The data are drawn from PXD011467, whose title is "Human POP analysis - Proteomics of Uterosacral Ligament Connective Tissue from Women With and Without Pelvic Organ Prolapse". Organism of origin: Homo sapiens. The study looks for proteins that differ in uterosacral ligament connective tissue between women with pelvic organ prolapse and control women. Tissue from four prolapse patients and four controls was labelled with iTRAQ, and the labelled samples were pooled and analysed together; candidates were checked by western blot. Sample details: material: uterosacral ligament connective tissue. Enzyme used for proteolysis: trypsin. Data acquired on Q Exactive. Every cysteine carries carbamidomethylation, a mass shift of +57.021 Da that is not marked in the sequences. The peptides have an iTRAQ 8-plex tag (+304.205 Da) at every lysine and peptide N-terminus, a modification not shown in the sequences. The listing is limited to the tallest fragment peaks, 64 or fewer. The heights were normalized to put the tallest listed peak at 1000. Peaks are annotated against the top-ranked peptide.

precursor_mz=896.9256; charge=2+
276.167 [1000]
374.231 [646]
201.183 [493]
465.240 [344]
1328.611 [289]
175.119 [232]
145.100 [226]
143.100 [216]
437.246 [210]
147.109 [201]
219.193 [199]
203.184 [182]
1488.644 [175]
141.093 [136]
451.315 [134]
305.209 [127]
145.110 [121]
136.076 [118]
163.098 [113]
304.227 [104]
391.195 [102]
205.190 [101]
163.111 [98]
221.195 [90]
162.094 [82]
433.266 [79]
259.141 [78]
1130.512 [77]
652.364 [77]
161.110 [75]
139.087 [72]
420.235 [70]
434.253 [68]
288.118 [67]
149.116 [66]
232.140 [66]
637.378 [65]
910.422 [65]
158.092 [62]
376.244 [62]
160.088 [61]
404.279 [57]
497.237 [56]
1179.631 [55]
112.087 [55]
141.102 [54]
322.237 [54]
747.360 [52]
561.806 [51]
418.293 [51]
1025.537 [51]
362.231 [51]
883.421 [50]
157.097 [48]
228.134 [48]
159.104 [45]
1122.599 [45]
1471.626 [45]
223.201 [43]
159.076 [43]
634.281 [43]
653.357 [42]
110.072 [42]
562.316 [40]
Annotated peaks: [(175.119, "y(1)"), (276.167, "y(2)"), (391.195, "y(3)"), (634.281, "y(5)"), (747.360, "y(6)"), (910.422, "y(7)"), (1130.512, "y(9)"), (1328.611, "y(11)"), (465.240, "b(1)"), (883.421, "b(5)"), (158.092, "y(1)-NH3"), (259.141, "y(2)-NH3"), (437.246, "a(1)"), (497.237, "internal-GYYL"), (112.087, "Imm-R-NH3"), (136.076, "Imm-Y")]
Top hit: CPTGYYLNEDTR
Est. probability: 99%
Theoretical neutral mass: 1791.8405 Da
Error: -2.1 ppm
Share of listed intensity explained: 36%
Backbone bonds with an ion: 8 of 11
Protein: Fibrillin-1 (FBN1, P35555)
Residues: 1633-1644
Protein's organism: Homo sapiens